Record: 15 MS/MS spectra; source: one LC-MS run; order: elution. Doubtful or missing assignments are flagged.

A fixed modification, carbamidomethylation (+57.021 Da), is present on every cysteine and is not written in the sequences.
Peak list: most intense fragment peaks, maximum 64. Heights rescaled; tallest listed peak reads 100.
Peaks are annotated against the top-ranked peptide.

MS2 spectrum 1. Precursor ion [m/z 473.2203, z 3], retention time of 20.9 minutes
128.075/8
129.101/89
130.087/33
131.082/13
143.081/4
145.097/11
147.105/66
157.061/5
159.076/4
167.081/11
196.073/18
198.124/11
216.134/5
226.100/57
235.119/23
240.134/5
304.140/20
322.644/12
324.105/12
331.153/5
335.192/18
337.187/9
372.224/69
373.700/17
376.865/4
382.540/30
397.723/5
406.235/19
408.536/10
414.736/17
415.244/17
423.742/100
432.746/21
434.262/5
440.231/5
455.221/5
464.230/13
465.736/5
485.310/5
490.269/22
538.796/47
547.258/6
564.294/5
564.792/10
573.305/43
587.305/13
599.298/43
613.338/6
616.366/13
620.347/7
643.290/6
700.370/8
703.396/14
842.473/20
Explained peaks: y(3) (372.22) | y(4) (485.31) | y(7) (842.47) | y(8)^2 (490.27) | y(9)^2 (538.80) | y(1)-H2O (129.10) | y(1)-NH3 (130.09) | y(10)-H3PO4^2 (573.31) | b(2)-H2O (157.06)
Peptide: SSS(+79.97)PHDKNLPQK 0.80; alternatively S(+79.97)SSPHDKNLPQK 0.10; alternatively SS(+79.97)SPHDKNLPQK 0.05
Protein's organism: Homo sapiens | Observed mass: 1416.639 Da

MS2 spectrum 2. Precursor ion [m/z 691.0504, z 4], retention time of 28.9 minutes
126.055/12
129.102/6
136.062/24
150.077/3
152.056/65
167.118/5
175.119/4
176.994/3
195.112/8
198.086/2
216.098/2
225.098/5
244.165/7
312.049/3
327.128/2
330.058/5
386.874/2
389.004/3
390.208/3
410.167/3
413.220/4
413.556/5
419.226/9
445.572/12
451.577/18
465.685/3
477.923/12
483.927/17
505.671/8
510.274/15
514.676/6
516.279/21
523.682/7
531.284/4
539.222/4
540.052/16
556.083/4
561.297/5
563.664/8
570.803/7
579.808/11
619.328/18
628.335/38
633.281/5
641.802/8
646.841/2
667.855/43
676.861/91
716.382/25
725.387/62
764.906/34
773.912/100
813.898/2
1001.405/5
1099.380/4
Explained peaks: y(1) (175.12) | y(9)^2 (531.28) | y(10)^2 (579.81) | y(10)^3 (386.87) | y(11)^2 (628.34) | y(11)^3 (419.23) | y(12)^2 (676.86) | y(12)^3 (451.58) | y(13)^2 (725.39) | y(13)^3 (483.93) | y(14)^2 (773.91) | y(14)^3 (516.28) | b(2) (225.10) | y(10)-H2O^2 (570.80) | y(11)-H2O^2 (619.33) | y(12)-H2O^2 (667.86) | y(13)-H2O^2 (716.38) | y(14)-H2O^2 (764.91) | b(6)-H3PO4 (539.22) | b(10)-H3PO4^2 (523.68) | b(10)-H2O^2 (563.66) | internal PP-CO (167.12) | internal PP (195.11) | internal PDN (327.13)
Peptide: SHSGTS(+79.97)PDNT(+79.97)APPPPPPRPQPSHSR 0.30; alternatively SHS(+79.97)GTSPDNT(+79.97)APPPPPPRPQPSHSR 0.20; alternatively SHS(+79.97)GTS(+79.97)PDNTAPPPPPPRPQPSHSR 0.15; alternatively S(+79.97)HSGTSPDNT(+79.97)APPPPPPRPQPSHSR 0.05; alternatively something else 0.30
Observed mass: 2760.172 Da

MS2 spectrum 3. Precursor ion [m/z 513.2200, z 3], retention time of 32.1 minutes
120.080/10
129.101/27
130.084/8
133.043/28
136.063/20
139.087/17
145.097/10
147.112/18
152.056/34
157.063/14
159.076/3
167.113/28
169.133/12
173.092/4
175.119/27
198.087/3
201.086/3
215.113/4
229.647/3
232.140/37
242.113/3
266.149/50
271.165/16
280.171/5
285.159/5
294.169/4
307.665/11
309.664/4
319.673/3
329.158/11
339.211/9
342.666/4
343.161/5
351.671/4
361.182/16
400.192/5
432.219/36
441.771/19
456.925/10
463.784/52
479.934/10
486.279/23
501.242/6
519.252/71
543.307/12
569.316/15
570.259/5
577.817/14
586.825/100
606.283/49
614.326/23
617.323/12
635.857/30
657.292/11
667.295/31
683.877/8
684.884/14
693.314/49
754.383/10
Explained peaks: y(1) (175.12) | y(2) (232.14) | y(3) (361.18) | y(4) (432.22) | y(5) (519.25) | y(6) (606.28) | y(7) (693.31) | y(2)-NH3 (215.11) | y(5)-H2O (501.24) | b(3)-H3PO4 (339.21) | b(4)-H3PO4 (486.28) | b(5)-H2O (667.30) | b(5)-H3PO4^2 (294.17) | Imm-F (120.08) | Imm-C(cam) (133.04)
Peptide: LRS(+79.97)FTCSSSAEGR 0.95
Error: -0.7 ppm | Protein's organism: Homo sapiens | Observed mass: 1536.638 Da

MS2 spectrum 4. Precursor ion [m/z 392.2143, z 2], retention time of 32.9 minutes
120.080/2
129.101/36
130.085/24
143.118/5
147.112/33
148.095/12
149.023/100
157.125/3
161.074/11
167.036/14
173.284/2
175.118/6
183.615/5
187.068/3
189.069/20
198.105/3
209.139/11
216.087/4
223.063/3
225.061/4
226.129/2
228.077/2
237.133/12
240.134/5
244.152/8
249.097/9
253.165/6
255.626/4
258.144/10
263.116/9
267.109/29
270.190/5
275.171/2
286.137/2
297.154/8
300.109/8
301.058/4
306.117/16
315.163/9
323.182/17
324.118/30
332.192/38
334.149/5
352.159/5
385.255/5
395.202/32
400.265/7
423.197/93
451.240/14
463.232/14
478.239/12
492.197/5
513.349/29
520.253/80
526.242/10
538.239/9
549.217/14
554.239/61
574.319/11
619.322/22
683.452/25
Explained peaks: none made
Peptide: no peptide assigned
Observed mass: 782.414 Da

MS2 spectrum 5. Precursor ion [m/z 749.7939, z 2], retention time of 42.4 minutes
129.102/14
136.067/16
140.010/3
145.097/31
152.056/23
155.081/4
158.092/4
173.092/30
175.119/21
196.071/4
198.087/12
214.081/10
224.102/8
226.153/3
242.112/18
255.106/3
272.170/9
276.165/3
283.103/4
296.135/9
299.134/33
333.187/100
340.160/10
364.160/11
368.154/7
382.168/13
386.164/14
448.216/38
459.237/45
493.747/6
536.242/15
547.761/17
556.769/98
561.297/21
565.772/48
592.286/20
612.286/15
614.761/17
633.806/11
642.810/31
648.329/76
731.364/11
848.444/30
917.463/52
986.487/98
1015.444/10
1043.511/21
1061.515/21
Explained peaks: y(1) (175.12) | y(2) (276.17) | y(3) (333.19) | y(4) (448.22) | y(5) (561.30) | y(6) (648.33) | y(8) (848.44) | y(9) (1015.44) | b(2) (173.09) | y(1)-NH3 (158.09) | y(7)-H2O (731.36) | y(9)-H3PO4 (917.46) | y(9)-H3PO4^2 (459.24) | y(11)-H3PO4 (1061.52) | y(12)-H3PO4^2 (614.76) | b(2)-H2O (155.08) | b(3)-H3PO4 (242.11) | b(4)-H3PO4 (299.13) | b(5)-H3PO4 (386.16) | a(2) (145.10)
Peptide: TAS(+79.97)GSS(+79.97)VTSLDGTR 0.95
Error: -1.1 ppm | Protein's organism: Homo sapiens | Observed mass: 1497.573 Da

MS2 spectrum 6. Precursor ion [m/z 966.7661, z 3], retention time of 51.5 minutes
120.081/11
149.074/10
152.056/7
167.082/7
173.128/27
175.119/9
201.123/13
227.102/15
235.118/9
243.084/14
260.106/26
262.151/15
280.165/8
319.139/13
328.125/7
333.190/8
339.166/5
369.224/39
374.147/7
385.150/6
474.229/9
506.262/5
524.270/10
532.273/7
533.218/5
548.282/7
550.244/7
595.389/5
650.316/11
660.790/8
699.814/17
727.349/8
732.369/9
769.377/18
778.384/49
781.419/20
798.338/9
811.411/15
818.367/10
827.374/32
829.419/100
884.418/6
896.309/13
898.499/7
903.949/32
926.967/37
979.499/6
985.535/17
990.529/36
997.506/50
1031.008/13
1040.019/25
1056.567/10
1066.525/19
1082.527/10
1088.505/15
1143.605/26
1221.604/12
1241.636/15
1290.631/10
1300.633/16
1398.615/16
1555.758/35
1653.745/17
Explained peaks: y(2) (333.19) | y(5) (548.28) | y(7) (732.37) | y(8) (829.42) | y(10) (997.51) | y(13) (1398.62) | y(13)^2 (699.81) | y(16) (1653.75) | y(16)^2 (827.37) | b(2) (260.11) | b(3) (374.15) | y(4)-NH3 (474.23) | y(8)-H2O (811.41) | y(10)-H2O (979.50) | y(11)-H3PO4 (1066.53) | y(13)-H3PO4 (1300.63) | y(16)-H3PO4 (1555.76) | y(16)-H3PO4^2 (778.38) | y(16)-H2O^2 (818.37) | y(19)-H3PO4^2 (926.97) | y(21)-H3PO4^2 (1040.02) | b(2)-NH3 (243.08) | internal SL-CO (173.13) | internal SL (201.12) | internal PE (227.10) | internal PH (235.12) | internal NGF (319.14) | internal PPSG (339.17) | internal PEPSL (524.27) | Imm-F (120.08)
Peptide: MQNGFGSPEPSLPGTPHS(+79.97)PAPPSGGTWK 0.90
Error: -2.7 ppm | Protein's organism: Homo sapiens | Observed mass: 2897.276 Da

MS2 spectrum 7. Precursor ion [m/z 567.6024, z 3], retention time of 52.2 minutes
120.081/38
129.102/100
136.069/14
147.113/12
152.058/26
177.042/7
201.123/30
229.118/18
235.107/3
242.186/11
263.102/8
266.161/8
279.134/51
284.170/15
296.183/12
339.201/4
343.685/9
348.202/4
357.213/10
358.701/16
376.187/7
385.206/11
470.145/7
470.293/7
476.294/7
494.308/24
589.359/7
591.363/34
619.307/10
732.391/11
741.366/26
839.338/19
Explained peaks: none made
Peptide: unassigned
Observed mass: 1699.785 Da

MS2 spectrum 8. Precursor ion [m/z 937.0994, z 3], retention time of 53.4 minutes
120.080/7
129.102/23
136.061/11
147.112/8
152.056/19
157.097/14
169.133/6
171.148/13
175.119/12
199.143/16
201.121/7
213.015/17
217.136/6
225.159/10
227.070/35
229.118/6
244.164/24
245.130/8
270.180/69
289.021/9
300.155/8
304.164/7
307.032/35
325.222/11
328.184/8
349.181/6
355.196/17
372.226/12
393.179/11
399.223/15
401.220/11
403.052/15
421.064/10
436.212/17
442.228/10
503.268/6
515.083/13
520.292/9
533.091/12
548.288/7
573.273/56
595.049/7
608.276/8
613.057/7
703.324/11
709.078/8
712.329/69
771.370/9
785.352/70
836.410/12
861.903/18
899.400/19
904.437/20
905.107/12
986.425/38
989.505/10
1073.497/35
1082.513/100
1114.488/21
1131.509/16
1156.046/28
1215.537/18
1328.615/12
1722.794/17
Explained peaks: y(1) (175.12) | y(3) (349.18) | y(4) (436.21) | y(5) (573.27) | y(7) (785.35) | y(7)^2 (393.18) | y(8) (899.40) | y(9) (986.43) | y(10) (1114.49) | y(11) (1215.54) | y(11)^2 (608.28) | y(12) (1328.62) | y(20)^2 (1131.51) | b(2) (157.10) | b(3) (270.18) | b(4) (401.22) | b(5) (548.29) | b(9) (989.51) | y(16)-H3PO4 (1722.79) | y(16)-H3PO4^2 (861.90) | y(20)-H3PO4^2 (1082.51) | y(21)-H3PO4^2 (1156.05) | a(2) (129.10) | a(5) (520.29) | prec-H3PO4^3 (904.44) | internal ID-CO (201.12) | internal LM-CO (217.14) | internal ID (229.12) | internal LM (245.13) | internal PEK (355.20) | internal PEKS (442.23) | Imm-F (120.08)
Peptide: GVLMFPEKSPS(+79.97)IDLTQSNPDHSSSR 0.98
Error: -0.9 ppm | Protein's organism: Homo sapiens | Observed mass: 2808.276 Da

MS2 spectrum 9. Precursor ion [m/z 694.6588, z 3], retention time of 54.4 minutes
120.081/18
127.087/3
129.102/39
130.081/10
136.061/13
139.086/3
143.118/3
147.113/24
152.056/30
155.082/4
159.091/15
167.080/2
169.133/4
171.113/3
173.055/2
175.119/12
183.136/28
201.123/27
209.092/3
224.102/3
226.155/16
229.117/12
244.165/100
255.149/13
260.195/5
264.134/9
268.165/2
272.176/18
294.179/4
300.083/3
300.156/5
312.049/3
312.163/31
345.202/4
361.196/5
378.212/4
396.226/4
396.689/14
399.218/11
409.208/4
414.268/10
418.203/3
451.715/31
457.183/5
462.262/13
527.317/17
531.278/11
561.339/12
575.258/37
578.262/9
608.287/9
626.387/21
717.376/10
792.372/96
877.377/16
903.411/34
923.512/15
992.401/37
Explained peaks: y(1) (147.11) | y(2) (260.20) | y(5) (608.29) | y(7) (792.37) | y(7)^2 (396.69) | b(2) (229.12) | y(1)-H2O (129.10) | y(8)-NH3 (903.41) | y(8)-H2O^2 (451.72) | b(4)-H2O (409.21) | a(2) (201.12) | internal PGI (268.17) | internal PGIQ (396.23)
Peptide: EVTPLTSS(+79.97)PGIQPSCGMIK 0.40; alternatively EVT(+79.97)PLTSSPGIQPSCGMIK 0.25; alternatively EVTPLTS(+79.97)SPGIQPSCGMIK 0.15; alternatively EVTPLT(+79.97)SSPGIQPSCGMIK 0.05
Protein's organism: Homo sapiens | Observed mass: 2080.955 Da

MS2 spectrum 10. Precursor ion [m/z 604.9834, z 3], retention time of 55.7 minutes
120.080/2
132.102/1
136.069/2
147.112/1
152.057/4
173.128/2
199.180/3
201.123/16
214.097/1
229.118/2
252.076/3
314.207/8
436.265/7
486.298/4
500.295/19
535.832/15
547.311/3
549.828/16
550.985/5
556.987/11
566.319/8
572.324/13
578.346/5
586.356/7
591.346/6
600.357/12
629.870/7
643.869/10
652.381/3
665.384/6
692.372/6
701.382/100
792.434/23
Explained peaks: y(1) (132.10) | b(8)^2 (436.27) | b(9)^2 (500.30) | b(10)^2 (549.83) | b(11)^2 (600.36) | b(12)^2 (643.87) | b(13)^2 (701.38) | y(2)-H3PO4 (201.12) | y(3)-H3PO4 (314.21) | b(5)-NH3 (547.31) | b(11)-H2O^2 (591.35) | b(13)-H2O^2 (692.37) | b(15)-H3PO4^2 (792.43) | prec-H3PO4^3 (572.32) | internal DL (229.12)
Peptide: RRPPGPPLQVTSDLS(+79.97)L 0.98
Error: -0.6 ppm | Protein's organism: Homo sapiens | Observed mass: 1811.928 Da

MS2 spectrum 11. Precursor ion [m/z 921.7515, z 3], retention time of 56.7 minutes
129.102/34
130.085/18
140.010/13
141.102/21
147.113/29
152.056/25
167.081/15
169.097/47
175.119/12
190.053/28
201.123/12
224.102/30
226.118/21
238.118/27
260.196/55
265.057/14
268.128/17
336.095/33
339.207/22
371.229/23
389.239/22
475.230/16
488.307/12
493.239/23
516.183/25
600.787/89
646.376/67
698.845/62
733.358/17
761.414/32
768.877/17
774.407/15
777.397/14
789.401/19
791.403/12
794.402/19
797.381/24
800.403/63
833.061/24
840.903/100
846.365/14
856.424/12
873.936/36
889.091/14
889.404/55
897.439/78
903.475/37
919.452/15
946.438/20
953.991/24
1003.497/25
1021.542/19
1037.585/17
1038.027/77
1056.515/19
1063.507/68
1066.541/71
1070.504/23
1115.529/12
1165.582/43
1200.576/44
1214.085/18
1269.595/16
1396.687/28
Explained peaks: y(1) (147.11) | y(2) (260.20) | y(3) (389.24) | y(4) (488.31) | y(6) (646.38) | y(9) (903.48) | y(10) (1063.51) | y(11)^2 (600.79) | y(13) (1396.69) | y(13)^2 (698.85) | y(18)^2 (946.44) | y(22)^2 (1115.53) | b(2) (169.10) | b(3) (336.10) | y(1)-H2O (129.10) | y(1)-NH3 (130.09) | y(3)-H2O (371.23) | y(14)-H3PO4^2 (733.36) | y(15)-H3PO4^2 (768.88) | y(16)-H3PO4^2 (797.38) | y(17)-H3PO4^2 (840.90) | y(18)-H3PO4^2 (897.44) | y(19)-H3PO4^2 (953.99) | y(21)-H3PO4^2 (1038.03) | y(22)-H3PO4^2 (1066.54) | y(24)-H3PO4^2 (1165.58) | b(3)-H3PO4 (238.12) | b(5)-H2O (516.18) | b(6)-H3PO4 (493.24) | b(9)-H3PO4 (774.41) | b(14)-H3PO4 (1269.60) | a(2) (141.10) | prec-H3PO4^3 (889.09) | internal IS (201.12) | internal GPA (226.12) | internal PS(+79.97) (265.06)
Peptide: APS(+79.97)PTGPALISGAS(+79.97)PVHCAADGTVELK 0.99
Error: -2.2 ppm | Protein's organism: Homo sapiens | Observed mass: 2762.233 Da

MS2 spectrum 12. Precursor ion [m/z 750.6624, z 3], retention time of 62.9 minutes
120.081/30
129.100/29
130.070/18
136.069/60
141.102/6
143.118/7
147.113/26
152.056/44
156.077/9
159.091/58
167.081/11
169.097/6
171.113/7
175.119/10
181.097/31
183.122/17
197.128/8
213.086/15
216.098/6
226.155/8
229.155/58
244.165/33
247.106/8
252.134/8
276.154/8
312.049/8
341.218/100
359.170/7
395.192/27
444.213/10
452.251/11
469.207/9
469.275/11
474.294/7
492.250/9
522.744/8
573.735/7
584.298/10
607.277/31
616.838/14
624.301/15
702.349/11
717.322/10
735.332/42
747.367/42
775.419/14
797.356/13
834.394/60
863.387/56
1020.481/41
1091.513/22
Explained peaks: y(1) (147.11) | y(2) (244.17) | y(3) (341.22) | y(3)^2 (171.11) | y(4) (469.28) | y(5) (584.30) | y(6) (747.37) | y(7) (834.39) | y(8) (1020.48) | y(9) (1091.51) | b(2) (213.09) | y(2)-H2O (226.16) | y(4)-NH3 (452.25) | b(4)-H3PO4 (395.19) | b(6)-H3PO4 (607.28) | b(7)-H3PO4 (735.33) | b(8)-H3PO4 (863.39) | internal TAW (359.17) | Imm-W (159.09)
Peptide: (-17.03)-QTLS(+79.97)PDQQPTAWSYDQPPK 0.98
Error: -1.1 ppm | Protein's organism: Homo sapiens | Observed mass: 2248.965 Da

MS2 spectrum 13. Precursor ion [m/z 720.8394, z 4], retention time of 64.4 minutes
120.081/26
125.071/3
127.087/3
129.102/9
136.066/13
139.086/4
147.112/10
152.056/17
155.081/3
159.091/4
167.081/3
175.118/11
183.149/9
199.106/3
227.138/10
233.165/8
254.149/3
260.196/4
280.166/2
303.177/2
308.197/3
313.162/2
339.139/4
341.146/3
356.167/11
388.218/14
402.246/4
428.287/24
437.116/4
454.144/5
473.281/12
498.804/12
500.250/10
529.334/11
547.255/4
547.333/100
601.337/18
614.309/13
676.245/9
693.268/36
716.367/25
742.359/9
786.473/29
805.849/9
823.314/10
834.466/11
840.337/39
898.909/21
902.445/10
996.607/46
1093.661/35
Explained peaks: y(1) (175.12) | y(2) (303.18) | y(3) (402.25) | y(4) (473.28) | y(5) (601.34) | y(6) (716.37) | y(7) (902.45) | y(8)^2 (500.25) | b(16)-H2O^2 (805.85) | Imm-W (159.09)
Peptide: ALVT(+79.97)VSRS(+79.97)PPGSGASTPVGPWDQAVQR 0.20; alternatively ALVTVSRS(+79.97)PPGSGAST(+79.97)PVGPWDQAVQR 0.15; alternatively ALVTVS(+79.97)RS(+79.97)PPGSGASTPVGPWDQAVQR 0.10; alternatively ALVTVSRS(+79.97)PPGSGAS(+79.97)TPVGPWDQAVQR 0.10; alternatively something else 0.45
Observed mass: 2879.328 Da

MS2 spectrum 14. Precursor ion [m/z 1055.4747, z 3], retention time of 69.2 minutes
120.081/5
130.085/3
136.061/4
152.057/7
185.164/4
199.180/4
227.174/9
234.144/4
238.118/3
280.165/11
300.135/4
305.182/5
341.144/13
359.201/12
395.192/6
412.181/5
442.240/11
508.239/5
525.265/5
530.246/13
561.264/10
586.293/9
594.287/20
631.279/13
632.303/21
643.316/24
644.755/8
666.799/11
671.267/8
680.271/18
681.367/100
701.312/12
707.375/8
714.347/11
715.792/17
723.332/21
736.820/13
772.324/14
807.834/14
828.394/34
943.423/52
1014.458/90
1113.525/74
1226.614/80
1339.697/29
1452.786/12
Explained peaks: y(2) (234.14) | y(3) (305.18) | y(4) (442.24) | y(6) (586.29) | y(7) (643.32) | y(8) (714.35) | y(9) (828.39) | y(10) (943.42) | y(11) (1014.46) | y(12) (1113.53) | y(13) (1226.61) | y(14) (1339.70) | y(15) (1452.79) | y(1)-NH3 (130.09) | b(5)-H3PO4 (508.24) | internal LI-CO (199.18) | internal LI (227.17) | internal PMA (300.14) | internal PPEA (395.19) | internal PPEAAQ (594.29)
Peptide: TT(+79.97)PPEAAQNGQS(+79.97)PMAALILVADNAGGSHASK 0.75; alternatively T(+79.97)TPPEAAQNGQS(+79.97)PMAALILVADNAGGSHASK 0.10
Protein's organism: Homo sapiens | Observed mass: 3163.402 Da

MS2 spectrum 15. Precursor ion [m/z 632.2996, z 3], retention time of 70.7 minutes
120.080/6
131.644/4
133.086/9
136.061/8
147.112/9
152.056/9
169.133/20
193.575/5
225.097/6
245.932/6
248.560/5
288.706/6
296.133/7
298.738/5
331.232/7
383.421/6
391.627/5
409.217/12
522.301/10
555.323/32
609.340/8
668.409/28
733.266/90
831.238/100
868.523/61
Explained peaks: y(1) (147.11) | y(3) (331.23) | y(5) (555.32) | y(6) (668.41) | y(8) (868.52) | b(6) (831.24) | b(6)-H3PO4 (733.27) | internal SH (225.10) | internal SHA (296.13) | internal ISHA (409.22)
Peptide: (-17.03)-QNS(+79.97)HWDPVSLISHALK 0.90
Error: -0.3 ppm | Protein's organism: Homo sapiens | Observed mass: 1893.877 Da

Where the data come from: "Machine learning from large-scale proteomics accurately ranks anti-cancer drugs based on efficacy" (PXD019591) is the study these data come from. The origin of the sample is Homo sapiens. Proteomic and phosphoproteomic profiling of a panel of AML, esophageal and hepatocellular carcinoma cell lines, each grown in three independent cultures, to train a machine learning model that ranks anti-cancer drugs by efficacy. Runs are basal profiles without drug treatment. Proteins were proteolysed with trypsin. The measurements were made on Q Exactive Plus.